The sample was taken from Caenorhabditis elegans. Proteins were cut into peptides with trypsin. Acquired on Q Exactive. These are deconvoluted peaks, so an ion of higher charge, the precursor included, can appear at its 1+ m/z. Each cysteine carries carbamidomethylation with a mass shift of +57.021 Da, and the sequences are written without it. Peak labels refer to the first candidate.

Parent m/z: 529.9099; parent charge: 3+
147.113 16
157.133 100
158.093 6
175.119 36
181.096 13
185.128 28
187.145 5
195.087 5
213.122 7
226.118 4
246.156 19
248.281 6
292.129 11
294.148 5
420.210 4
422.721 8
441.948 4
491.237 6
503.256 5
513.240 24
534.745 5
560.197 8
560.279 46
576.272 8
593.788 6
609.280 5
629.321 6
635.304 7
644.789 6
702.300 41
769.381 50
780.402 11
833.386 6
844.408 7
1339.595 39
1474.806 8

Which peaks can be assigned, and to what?
y1 +R (175.119) | y5 (629.321) | y7 +SQ (844.408) | y8++ +H (491.237) | y10++ +FC (644.789) | y11++ +D (702.300) | b2 +AL (185.128) | y1-NH3 (158.093) | y11-CH4SO (1339.595) | a2 (157.133)

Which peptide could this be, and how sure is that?
ALDFCHSQGIM(ox)HR
P(correct): 98%
Runners-up: -

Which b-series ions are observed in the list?
b2.